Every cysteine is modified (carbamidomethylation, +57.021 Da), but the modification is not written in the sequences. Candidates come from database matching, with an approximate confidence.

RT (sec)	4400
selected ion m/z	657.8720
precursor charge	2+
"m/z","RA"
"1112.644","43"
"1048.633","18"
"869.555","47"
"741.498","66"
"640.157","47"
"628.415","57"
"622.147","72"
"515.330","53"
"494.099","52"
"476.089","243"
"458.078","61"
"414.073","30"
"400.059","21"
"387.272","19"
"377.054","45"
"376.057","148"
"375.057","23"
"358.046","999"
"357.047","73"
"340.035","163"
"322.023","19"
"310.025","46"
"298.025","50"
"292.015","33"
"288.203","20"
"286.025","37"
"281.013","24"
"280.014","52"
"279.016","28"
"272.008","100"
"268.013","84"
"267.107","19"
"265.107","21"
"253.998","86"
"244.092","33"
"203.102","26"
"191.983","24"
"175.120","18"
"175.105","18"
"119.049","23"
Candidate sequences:
  TTDQQLIQVIR (high)
Precursor error: -0.7 ppm
Matched intensity: 12%
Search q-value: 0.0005
Observed mass: 1313.729 Da
Order not shown by the fragments: D3-Q4
Matched peaks:
175.11	a2
175.12	y1
203.10	b2
288.20	y2
387.27	y3
515.33	y4
628.42	y5
741.50	y6
869.56	y7
1112.64	y9

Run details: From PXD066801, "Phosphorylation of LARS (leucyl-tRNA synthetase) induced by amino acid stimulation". The sample material stems from Homo sapiens. Experimental condition: strain: HEK293T; material: cells; genotype: overexpression of FLAG-tagged LARS; extract: anti-FLAG affinity purification, in-gel digest of LARS band. Digestion enzyme: trypsin. Data acquired on Orbitrap Eclipse.